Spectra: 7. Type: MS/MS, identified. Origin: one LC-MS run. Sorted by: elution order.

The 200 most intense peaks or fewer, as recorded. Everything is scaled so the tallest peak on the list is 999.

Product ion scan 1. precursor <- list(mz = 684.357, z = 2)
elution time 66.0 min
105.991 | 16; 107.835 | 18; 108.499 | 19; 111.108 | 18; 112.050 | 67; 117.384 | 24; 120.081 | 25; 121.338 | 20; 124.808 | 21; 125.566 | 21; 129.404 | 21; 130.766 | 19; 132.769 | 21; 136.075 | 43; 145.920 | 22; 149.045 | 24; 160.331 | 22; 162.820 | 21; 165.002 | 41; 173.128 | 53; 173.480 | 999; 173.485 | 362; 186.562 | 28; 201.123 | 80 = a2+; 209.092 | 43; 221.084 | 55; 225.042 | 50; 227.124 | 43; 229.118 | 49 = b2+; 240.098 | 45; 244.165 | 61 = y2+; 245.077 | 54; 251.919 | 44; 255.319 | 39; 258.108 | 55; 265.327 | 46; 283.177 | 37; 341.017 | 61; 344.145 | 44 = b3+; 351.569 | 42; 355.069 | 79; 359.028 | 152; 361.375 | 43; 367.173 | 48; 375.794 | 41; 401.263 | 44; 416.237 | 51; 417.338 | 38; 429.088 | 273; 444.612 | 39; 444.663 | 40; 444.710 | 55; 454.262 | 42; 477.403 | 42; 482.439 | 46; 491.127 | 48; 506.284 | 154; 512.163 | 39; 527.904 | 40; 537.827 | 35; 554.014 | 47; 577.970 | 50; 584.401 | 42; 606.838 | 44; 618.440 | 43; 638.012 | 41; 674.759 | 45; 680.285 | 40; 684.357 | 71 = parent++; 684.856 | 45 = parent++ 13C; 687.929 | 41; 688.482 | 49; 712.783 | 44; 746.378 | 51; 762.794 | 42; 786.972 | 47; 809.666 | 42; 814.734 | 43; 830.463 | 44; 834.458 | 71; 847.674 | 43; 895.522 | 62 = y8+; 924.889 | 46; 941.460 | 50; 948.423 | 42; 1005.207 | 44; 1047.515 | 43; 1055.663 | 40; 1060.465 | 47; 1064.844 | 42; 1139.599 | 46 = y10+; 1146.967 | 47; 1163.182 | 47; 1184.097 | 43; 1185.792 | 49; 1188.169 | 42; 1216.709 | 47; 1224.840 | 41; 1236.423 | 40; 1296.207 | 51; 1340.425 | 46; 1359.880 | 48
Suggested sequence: VEDEPVVNEIPK
Certainty: high, 90%
Modifications: none
Neutral mass: 1366.699 Da

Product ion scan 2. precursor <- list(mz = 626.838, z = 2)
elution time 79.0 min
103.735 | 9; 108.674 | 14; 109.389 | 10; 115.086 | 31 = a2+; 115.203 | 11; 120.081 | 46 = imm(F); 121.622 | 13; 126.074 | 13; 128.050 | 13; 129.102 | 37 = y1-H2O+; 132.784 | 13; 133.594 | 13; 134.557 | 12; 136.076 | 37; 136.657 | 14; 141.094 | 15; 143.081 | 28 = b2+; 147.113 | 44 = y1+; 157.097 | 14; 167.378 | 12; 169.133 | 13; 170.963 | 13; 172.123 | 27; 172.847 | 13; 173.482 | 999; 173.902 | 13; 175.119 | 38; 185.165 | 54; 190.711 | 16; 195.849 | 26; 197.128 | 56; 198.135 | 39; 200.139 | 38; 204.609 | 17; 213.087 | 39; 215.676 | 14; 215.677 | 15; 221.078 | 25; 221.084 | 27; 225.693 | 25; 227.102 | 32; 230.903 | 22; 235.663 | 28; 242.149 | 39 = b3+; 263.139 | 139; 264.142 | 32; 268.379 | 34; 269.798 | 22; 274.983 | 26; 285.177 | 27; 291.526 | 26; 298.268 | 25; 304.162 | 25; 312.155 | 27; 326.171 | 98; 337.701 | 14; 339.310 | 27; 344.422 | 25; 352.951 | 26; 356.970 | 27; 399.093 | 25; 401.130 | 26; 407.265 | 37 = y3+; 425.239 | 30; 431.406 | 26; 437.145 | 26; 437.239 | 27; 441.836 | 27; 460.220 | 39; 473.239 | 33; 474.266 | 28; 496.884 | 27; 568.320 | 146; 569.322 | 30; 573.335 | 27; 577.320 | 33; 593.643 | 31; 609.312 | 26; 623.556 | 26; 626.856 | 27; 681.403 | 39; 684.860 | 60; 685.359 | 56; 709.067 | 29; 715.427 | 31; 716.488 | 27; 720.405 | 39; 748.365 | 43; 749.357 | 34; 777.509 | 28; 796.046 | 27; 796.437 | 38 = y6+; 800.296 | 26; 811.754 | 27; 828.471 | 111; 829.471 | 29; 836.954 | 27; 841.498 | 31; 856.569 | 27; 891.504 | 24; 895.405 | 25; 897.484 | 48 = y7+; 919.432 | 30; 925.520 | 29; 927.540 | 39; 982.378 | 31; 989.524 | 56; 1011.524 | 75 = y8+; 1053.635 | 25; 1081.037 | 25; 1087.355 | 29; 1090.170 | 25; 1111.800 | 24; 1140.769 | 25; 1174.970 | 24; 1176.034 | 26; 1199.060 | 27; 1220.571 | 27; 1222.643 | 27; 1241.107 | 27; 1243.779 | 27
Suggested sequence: AAVNTNQFFIK
Certainty: high, 90%
Modifications: none
Neutral mass: 1251.661 Da
Likely also present: VPEVFIPPAGAR [z=2] - y1+ 175.119, b2+ 197.128, b3+ 326.171, b4+ 425.239, y6+ 568.320, y7+ 681.403, y8+ 828.471, y9+ 927.540

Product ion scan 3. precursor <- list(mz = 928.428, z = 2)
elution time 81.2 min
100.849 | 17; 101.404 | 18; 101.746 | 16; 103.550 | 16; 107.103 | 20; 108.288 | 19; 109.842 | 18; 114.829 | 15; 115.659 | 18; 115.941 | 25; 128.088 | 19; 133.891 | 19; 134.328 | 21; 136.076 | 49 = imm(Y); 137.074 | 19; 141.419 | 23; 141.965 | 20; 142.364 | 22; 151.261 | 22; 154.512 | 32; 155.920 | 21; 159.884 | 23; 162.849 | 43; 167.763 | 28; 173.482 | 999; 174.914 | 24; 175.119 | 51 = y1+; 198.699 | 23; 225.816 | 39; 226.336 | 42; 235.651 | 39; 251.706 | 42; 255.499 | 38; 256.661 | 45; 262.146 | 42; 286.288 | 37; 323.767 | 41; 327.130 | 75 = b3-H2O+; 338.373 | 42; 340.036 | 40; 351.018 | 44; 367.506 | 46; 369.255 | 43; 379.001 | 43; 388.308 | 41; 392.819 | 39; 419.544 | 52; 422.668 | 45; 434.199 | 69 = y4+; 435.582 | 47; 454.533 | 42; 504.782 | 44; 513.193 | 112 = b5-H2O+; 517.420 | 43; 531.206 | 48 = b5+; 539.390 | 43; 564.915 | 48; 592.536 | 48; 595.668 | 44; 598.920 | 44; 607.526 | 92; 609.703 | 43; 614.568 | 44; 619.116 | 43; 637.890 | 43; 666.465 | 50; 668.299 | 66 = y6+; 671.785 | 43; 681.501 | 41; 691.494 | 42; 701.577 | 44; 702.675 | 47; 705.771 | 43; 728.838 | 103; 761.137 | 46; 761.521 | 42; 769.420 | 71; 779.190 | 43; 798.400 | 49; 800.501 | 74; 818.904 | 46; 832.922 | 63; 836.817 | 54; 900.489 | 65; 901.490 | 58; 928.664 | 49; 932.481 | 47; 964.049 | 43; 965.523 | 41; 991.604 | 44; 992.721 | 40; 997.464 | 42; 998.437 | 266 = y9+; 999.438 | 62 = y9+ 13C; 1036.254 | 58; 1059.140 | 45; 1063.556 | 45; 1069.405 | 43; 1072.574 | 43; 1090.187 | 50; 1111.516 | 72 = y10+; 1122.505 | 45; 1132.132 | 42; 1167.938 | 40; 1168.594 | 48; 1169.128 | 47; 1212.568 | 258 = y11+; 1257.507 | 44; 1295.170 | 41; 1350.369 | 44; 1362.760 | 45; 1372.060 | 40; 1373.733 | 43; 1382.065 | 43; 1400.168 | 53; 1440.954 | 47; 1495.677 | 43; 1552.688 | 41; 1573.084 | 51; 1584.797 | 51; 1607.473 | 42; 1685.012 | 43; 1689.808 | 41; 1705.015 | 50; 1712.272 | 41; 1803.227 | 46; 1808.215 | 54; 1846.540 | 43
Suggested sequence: ETNADITIGC[Carbamidomethyl]IAYGSDR
Certainty: high, 90%
Modifications: carbamidomethylation on C10
Neutral mass: 1854.841 Da

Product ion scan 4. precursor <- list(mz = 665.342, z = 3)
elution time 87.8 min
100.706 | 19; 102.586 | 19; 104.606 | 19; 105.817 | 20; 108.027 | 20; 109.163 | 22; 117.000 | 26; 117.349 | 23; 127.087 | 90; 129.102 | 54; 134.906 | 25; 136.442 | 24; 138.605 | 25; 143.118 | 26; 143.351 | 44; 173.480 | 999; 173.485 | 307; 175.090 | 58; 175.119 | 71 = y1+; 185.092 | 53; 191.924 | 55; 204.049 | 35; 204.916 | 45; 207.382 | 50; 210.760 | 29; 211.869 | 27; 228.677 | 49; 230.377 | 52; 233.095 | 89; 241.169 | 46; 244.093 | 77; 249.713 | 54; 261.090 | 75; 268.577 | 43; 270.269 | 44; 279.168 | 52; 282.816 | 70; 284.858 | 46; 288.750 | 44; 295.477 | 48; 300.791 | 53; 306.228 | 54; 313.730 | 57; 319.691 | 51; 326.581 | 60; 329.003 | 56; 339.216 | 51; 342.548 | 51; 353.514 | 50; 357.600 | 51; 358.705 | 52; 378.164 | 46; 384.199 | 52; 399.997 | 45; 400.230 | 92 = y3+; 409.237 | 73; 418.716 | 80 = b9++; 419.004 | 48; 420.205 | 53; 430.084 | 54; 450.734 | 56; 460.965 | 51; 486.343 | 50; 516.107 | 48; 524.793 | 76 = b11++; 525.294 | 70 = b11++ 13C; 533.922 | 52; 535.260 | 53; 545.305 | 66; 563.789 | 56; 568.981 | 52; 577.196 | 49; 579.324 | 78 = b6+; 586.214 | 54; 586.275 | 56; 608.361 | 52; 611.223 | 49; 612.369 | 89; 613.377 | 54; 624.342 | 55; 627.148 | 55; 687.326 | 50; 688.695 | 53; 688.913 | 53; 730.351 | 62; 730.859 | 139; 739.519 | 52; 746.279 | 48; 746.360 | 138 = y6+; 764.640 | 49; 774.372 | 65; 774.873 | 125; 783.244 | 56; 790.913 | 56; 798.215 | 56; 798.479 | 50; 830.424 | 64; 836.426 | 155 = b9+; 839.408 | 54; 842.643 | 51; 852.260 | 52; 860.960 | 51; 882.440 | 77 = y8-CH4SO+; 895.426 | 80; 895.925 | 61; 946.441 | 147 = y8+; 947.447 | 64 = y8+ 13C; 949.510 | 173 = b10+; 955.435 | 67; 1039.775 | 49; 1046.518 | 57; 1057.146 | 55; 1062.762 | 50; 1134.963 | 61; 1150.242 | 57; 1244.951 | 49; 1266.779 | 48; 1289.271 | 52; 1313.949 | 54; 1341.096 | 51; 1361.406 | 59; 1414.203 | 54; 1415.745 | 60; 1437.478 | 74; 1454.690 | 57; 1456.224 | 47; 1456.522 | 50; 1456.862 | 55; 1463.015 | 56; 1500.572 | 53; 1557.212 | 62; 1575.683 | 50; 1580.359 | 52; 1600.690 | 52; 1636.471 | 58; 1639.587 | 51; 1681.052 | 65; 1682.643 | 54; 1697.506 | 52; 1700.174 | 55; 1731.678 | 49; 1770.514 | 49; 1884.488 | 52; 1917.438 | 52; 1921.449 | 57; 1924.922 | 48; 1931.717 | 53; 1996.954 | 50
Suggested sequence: HTLGAVAEGLVAEAM[Oxidation]QPQR
Certainty: high, 90%
Modifications: oxidation on M15
Neutral mass: 1993.004 Da

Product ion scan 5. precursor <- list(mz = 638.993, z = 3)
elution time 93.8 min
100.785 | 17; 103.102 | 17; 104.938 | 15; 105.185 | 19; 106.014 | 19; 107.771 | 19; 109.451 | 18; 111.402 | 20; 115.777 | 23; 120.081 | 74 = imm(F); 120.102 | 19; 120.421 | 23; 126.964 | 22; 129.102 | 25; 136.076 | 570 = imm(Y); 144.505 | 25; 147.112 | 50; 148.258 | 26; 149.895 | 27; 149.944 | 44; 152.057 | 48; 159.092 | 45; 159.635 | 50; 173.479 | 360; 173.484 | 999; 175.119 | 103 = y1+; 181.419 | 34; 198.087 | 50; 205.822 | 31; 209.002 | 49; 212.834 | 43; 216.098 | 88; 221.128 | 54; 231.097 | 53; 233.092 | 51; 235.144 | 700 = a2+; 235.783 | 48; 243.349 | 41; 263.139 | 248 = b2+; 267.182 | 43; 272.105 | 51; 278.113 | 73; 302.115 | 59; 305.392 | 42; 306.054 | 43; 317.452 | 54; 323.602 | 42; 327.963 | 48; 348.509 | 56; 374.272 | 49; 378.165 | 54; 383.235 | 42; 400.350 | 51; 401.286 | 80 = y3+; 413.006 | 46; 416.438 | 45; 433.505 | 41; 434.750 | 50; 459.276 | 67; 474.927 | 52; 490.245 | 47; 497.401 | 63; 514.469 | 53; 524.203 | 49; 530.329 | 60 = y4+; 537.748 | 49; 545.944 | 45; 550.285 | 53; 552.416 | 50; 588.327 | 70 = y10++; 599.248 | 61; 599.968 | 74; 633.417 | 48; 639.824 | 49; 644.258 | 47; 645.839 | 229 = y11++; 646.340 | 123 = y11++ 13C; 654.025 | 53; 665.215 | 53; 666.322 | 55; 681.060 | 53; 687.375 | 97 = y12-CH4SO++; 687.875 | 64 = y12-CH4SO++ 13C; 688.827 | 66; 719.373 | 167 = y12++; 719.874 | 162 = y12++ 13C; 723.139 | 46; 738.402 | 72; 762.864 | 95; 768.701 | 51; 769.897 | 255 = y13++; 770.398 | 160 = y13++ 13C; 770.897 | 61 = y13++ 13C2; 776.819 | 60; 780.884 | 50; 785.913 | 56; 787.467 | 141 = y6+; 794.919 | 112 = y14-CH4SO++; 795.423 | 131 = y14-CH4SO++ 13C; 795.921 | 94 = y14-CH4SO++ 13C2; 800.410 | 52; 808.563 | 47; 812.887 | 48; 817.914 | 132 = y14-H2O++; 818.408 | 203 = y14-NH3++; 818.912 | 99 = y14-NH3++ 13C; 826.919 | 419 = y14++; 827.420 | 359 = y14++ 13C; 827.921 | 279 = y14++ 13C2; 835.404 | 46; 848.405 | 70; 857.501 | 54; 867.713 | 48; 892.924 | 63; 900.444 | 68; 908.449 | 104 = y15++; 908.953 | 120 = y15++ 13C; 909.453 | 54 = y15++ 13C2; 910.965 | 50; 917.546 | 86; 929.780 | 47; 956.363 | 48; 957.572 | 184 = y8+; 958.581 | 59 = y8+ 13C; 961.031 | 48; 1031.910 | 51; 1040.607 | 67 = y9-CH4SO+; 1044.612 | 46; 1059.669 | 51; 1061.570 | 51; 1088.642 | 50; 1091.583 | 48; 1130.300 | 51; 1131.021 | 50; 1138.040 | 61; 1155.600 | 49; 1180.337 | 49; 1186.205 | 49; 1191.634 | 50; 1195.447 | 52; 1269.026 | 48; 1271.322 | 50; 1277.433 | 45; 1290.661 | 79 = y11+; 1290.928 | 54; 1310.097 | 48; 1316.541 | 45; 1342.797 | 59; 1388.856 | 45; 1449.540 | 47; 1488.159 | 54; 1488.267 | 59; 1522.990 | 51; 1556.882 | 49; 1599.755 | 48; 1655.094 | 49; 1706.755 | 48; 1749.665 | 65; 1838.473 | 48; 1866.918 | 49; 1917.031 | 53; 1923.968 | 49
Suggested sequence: VYNTFDAM[Oxidation]GLKEELLR
Certainty: very high, 99%
Modifications: oxidation on M8
Neutral mass: 1913.957 Da

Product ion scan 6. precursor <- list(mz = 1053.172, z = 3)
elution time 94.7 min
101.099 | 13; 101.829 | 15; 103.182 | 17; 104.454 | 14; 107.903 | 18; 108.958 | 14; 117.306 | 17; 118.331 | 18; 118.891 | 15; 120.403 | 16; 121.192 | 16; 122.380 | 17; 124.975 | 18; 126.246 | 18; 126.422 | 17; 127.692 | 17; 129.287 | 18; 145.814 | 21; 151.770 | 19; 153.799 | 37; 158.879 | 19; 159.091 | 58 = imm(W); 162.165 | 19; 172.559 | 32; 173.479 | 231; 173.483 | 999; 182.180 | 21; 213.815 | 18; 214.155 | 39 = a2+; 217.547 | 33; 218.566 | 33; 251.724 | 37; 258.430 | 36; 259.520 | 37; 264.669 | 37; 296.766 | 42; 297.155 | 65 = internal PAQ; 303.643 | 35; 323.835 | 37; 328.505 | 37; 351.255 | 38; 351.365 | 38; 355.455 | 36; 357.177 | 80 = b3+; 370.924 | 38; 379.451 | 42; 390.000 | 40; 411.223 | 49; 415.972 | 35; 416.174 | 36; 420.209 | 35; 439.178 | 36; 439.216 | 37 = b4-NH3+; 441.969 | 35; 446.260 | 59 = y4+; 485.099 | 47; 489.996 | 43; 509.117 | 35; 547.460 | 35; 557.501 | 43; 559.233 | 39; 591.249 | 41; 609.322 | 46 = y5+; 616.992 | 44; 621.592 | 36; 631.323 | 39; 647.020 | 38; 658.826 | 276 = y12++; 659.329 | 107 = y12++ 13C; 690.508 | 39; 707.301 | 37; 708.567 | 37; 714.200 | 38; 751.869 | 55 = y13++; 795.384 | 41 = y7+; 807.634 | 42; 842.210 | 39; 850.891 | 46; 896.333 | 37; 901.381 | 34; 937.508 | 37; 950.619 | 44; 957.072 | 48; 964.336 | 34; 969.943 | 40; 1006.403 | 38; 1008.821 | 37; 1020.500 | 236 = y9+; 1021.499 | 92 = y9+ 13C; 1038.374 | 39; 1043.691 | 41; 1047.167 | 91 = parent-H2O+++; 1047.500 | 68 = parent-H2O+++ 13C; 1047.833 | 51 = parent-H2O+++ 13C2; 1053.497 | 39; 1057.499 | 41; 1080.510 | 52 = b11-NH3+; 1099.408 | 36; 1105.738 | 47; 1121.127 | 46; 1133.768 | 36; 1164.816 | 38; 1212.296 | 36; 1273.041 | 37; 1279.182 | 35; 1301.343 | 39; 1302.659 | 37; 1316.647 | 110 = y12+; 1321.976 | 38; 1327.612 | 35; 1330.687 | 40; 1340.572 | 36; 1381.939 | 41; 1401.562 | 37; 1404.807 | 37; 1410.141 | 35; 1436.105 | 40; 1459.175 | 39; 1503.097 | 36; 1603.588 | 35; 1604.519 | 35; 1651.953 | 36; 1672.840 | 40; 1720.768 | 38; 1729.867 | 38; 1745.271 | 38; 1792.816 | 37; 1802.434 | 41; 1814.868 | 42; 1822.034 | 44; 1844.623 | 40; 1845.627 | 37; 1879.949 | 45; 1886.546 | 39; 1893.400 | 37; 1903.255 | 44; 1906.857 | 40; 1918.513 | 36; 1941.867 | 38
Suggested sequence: QLDVEVEGGGLKEDDAWPAQPQDAYGLEK
Certainty: high, 90%
Modifications: none
Neutral mass: 3156.494 Da

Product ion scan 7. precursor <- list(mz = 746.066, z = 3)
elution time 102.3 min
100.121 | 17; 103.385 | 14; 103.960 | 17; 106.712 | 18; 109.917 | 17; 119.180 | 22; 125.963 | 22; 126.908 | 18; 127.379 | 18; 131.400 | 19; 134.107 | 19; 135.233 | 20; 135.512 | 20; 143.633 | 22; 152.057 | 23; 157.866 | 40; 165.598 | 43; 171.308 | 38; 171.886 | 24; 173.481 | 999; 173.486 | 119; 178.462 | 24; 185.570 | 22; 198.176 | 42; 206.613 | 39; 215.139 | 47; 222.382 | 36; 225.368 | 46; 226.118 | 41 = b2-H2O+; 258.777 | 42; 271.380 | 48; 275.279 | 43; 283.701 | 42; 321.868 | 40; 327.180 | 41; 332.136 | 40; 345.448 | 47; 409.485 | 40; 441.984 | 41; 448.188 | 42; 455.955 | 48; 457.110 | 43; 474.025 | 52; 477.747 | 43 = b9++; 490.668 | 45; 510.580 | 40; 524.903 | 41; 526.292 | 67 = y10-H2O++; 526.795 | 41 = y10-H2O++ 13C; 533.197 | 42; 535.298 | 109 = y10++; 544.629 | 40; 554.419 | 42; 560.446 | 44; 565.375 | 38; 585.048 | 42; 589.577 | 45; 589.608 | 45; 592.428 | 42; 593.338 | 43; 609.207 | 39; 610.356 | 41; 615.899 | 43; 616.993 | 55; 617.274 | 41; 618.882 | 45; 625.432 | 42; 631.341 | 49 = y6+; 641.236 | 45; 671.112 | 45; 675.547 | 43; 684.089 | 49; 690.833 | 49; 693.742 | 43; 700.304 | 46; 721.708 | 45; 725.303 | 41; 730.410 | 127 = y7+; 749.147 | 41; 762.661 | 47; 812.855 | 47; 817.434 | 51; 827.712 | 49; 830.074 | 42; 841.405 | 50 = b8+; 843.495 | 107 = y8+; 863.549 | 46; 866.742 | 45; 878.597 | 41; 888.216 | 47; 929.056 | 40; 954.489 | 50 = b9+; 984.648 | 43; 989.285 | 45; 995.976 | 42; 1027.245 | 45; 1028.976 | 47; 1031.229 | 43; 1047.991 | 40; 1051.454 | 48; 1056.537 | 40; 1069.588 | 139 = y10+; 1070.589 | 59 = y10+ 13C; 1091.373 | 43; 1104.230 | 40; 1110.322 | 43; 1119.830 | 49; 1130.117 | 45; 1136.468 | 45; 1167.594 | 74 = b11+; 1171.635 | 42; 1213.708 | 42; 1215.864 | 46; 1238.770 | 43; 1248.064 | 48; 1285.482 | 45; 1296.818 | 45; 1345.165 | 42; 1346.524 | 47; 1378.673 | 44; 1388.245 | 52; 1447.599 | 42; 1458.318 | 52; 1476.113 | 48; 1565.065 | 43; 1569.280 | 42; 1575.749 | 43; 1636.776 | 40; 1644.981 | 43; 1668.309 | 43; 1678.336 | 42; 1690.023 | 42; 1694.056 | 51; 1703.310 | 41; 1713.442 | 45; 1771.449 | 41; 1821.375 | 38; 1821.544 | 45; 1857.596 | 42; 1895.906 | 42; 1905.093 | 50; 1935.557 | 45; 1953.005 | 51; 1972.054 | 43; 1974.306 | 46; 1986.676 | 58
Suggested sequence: DKPGNESILVNPEIVEQLGGK
Certainty: high, 90%
Modifications: none
Neutral mass: 2235.176 Da

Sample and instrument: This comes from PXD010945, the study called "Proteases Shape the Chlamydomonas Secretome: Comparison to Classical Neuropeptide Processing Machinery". Derived from Chlamydomonas reinhardtii. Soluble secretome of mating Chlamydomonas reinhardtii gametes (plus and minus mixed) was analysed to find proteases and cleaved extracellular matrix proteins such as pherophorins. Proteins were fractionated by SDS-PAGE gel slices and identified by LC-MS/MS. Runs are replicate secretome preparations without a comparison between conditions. Sample details: material: soluble secretome of mating gametes; extract: SDS-PAGE gel slice, tryptic digest. Proteins were digested with trypsin. Fragment spectra were generated by HCD and measured on Orbitrap Fusion.